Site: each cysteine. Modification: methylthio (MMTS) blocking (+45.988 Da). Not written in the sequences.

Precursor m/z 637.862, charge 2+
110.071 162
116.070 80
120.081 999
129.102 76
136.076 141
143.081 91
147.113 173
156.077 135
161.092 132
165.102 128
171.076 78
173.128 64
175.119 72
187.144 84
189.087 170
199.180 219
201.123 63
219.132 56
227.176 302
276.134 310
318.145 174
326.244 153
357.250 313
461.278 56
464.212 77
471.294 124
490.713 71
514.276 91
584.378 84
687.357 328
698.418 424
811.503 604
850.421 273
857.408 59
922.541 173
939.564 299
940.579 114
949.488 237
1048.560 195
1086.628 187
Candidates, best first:
1) STFQINLNPLK (99%)
Modified residues: none
Formula: C58H95N15O17
Theoretical neutral mass: 1273.7030 Da
Share of listed intensity explained: 58%
Bond coverage: 8 of 10
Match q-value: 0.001
Neutral mass: 1273.709 Da
Matched peaks: Imm-F (120.08), y1-H2O (129.10), y1 (147.11), a2 (161.09), b2-H2O (171.08), b2 (189.09), internal-FQ (276.13), b3-H2O (318.15), y3 (357.25), b4 (464.21), y4 (471.29), y5 (584.38), y6 (698.42), y7 (811.50), y8-NH3 (922.54), y8 (939.56), y9 (1086.63)

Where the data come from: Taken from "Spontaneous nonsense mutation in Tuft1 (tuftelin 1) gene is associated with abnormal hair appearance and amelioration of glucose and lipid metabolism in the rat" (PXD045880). Material from Rattus norvegicus was analysed. Experimental condition: strain: BXH6 recombinant inbred; material: liver; genotype: wild type. Proteins were cut into peptides with trypsin. Instrument: Orbitrap Exploris 480 (fragmentation by HCD).